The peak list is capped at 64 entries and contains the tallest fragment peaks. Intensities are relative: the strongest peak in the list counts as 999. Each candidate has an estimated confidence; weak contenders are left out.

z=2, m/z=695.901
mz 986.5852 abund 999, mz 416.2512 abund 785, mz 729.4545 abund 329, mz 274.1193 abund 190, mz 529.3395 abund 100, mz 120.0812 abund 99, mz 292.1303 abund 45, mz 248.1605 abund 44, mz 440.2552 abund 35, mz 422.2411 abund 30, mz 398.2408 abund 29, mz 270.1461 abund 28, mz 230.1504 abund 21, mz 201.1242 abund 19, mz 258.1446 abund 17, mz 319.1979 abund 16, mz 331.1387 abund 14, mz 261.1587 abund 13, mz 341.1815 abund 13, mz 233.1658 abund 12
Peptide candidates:
1) GSFLGSLSLLPATK, almost certain, 99%
Molecular formula: C64H107N15O19
Theoretical neutral mass: 1389.7868 Da
Explained intensity: 97%
Bond coverage: 7 of 13
Protein match: Acetyl-CoA acetyltransferase, mitochondrial (ACAT1, P24752)
Location: 53-66
Specificity: one end was not made by the enzyme
Residues the ladder does not order: G1-F3, G5-L7, S8-L9, T13-K14
Interpreted peaks:
986.5852 → y10
416.2512 → y4
729.4545 → y7
274.1193 → b3-H2O
529.3395 → y5
120.0812 → imm(F)
292.1303 → b3
248.1605 → y2
398.2408 → y4-H2O
270.1461 → int(PAT)
230.1504 → y2-H2O
201.1242 → int(SL)
258.1446 → int(LGS)
319.1979 → y3
261.1587 → int(FL)
233.1658 → int(FL-CO)

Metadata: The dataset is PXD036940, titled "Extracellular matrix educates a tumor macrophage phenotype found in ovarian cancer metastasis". Sample source (organism): Homo sapiens. Digestion protease: trypsin. MS used: Q Exactive.